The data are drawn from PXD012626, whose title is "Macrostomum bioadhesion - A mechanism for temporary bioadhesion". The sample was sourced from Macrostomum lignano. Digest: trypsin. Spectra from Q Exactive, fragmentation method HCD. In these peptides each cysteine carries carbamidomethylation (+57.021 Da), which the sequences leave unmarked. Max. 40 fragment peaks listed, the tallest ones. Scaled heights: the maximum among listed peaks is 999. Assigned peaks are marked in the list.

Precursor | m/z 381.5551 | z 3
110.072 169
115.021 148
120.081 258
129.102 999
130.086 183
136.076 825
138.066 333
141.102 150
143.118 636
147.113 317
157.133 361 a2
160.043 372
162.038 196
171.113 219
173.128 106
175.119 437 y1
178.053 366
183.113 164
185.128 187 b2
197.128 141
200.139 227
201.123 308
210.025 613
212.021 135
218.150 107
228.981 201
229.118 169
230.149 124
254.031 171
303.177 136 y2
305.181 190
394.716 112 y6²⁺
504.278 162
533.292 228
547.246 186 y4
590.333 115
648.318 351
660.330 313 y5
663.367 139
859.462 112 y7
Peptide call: LAVAKIDEQR
ID confidence: confident, 99%
Chemical formula: C49H87N15O16
Calculated monoisotopic mass: 1141.6455 Da
Mass error: -1.8 ppm
Bond coverage: 7 of 9
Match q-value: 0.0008
Observed mass: 1141.643 Da